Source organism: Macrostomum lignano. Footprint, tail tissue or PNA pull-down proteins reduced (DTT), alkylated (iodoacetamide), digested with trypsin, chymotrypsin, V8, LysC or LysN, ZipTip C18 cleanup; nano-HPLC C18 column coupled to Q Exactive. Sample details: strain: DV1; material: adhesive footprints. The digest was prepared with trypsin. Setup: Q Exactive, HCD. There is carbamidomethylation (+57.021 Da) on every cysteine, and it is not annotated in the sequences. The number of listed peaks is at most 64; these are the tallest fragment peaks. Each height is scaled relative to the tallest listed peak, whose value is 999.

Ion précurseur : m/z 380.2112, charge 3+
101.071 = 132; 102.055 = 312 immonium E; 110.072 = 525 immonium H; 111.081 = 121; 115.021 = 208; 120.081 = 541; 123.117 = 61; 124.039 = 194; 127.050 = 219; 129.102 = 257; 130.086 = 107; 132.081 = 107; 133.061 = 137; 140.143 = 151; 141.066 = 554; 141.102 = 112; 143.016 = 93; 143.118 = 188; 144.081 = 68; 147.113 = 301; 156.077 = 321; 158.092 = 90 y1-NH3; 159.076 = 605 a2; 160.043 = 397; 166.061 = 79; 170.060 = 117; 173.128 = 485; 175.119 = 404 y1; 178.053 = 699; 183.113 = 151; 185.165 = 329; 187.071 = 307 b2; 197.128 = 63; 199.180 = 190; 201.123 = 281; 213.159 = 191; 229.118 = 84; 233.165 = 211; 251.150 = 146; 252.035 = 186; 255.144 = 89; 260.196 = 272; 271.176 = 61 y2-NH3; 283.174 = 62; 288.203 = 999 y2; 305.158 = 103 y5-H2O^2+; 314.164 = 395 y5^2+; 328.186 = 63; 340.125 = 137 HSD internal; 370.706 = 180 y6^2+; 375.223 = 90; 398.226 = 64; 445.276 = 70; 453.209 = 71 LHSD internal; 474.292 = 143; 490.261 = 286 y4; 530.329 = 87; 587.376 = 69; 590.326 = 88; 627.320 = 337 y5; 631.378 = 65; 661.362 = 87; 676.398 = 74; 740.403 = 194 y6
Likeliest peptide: GEVLLHSDLR
Est. probability: 0.99
Not ruled out: none close
Theoretical neutral mass: 1137.6142 Da | Error: -2.1 ppm | Measured neutral mass: 1137.612 Da